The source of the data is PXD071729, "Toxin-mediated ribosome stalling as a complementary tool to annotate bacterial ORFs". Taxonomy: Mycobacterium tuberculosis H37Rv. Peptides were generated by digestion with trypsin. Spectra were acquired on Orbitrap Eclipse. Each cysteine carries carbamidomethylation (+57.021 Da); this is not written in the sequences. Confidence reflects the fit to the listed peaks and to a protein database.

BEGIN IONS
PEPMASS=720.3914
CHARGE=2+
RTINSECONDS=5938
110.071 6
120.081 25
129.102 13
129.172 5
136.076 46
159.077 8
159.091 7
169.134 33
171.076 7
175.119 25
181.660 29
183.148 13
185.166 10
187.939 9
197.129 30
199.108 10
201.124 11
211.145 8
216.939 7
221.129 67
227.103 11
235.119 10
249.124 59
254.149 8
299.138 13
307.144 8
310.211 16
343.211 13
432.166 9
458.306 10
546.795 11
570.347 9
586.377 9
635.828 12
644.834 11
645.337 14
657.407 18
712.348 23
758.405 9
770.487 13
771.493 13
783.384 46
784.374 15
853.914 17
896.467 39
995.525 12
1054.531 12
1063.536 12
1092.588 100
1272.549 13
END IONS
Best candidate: TFVPVIAGVSYMR
Match confidence: 0.99
Elemental formula: C67H106N16O17S
Calculated mass: 1438.7643 Da
Precursor error: +2.8 ppm
Matched intensity: 56%
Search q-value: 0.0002
Source protein: Uncharacterized membrane protein Rv0364 (Rv0364, P9WP09)
Protein positions: 138-150
Observed mass: 1438.768 Da
Order taken from the database: T1-F2, P4-V5, G8-M12
Labelled peaks:
120.081	imm F
136.076	imm Y
169.134	int. VP-CO
175.119	y1
197.129	int. VP
221.129	a2
249.124	b2
310.211	int. PVI
546.795	y10(2+)
712.348	y6
783.384	y7
896.467	y8
1092.588	y10